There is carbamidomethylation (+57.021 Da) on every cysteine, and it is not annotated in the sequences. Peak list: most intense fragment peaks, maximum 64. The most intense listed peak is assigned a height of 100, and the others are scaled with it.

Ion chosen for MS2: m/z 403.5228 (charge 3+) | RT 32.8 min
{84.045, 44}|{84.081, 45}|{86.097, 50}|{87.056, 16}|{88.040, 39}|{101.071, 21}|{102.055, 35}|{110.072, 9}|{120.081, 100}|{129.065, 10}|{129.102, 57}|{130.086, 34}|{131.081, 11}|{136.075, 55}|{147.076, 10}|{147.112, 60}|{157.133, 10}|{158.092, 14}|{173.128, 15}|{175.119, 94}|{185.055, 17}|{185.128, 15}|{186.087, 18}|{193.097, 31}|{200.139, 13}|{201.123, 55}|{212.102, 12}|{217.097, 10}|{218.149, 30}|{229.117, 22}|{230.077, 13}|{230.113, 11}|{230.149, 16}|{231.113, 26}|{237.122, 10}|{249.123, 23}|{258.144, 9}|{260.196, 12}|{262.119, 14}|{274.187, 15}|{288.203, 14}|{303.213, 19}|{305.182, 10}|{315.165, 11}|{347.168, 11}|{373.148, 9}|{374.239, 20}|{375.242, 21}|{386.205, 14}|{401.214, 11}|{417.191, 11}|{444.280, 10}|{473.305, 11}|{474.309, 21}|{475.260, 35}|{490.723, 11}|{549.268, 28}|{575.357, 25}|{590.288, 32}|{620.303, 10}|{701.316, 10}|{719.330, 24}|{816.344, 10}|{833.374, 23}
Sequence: VEFNEDGDRK, 99%
Molecular formula: C50H77N15O20
Monoisotopic mass: 1207.5469 Da
Bond coverage: 7 of 9
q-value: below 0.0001
Source protein: Glutamate receptor ionotropic, NMDA 1 (Grin1, P35438)
Taxon: Mus musculus
Order not fixed by the main ion series: V1-E2, G7-D8
What each peak is:
147.112: y1+ +K
303.213: y2+ +R
475.260: y4+ +GD
590.288: y5+ +D
719.330: y6+ +E
833.374: y7+ +N
417.191: y7++
490.723: y8++ +F
229.117: b2+ +VE
129.102: y1-H2O+
130.086: y1-NH3+
401.214: y3-NH3+
701.316: y6-H2O+
816.344: y7-NH3+
201.123: a2+
84.045: Imm-E-H2O
84.081: Imm-K-NH3
87.056: Imm-N
88.040: Imm-D
102.055: Imm-E
120.081: Imm-F

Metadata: This sample is of Mus musculus origin. Sample details: genotype: wild type. Digested with trypsin. Fragmentation: HCD; instrument: Q Exactive Plus.